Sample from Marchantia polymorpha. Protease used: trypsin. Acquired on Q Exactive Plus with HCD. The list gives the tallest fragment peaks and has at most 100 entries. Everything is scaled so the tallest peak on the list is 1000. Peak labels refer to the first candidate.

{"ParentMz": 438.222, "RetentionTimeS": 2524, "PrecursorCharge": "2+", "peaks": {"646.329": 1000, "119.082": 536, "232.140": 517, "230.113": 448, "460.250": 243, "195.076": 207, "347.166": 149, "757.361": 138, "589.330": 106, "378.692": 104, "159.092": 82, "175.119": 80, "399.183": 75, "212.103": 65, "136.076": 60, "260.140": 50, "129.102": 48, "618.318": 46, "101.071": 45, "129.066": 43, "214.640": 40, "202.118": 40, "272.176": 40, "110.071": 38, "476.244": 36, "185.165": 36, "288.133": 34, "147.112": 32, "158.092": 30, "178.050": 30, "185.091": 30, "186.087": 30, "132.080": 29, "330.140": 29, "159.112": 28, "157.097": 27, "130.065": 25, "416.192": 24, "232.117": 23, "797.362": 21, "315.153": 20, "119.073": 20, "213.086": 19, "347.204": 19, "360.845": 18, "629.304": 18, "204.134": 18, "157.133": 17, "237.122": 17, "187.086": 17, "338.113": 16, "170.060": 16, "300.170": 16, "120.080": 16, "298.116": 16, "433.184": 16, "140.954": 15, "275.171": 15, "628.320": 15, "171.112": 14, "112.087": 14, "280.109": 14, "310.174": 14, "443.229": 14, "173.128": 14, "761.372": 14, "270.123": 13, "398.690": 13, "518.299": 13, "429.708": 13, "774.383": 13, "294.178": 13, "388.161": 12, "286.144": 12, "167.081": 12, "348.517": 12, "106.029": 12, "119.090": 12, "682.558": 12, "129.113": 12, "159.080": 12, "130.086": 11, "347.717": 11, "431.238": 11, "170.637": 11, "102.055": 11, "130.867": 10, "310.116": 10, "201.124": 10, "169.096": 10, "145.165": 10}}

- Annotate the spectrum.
  Q immonium 101.071
R-NH3 immonium 112.087
R immonium 129.113
y1-NH3 158.092
W immonium 159.092
y1 175.119
a2 202.118
b2-H2O 212.103
b2-NH3 213.086
b2 230.113
y2 232.140
internal WL-CO 272.176
internal WL 300.170
y5-NH3++ 315.153
y3-NH3 330.140
y3 347.166
y6-H2O++ 378.692
b3 416.192
precursor-NH3++ 429.708
y4 460.250
y5-H2O 628.320
y5-NH3 629.304
y5 646.329
y6-NH3 757.361
y6 774.383

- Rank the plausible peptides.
  1. TQWLDGR | very high

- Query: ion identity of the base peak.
  The peak at m/z 646.329 is y5: the last 5 residues (WLDGR), charge 1+.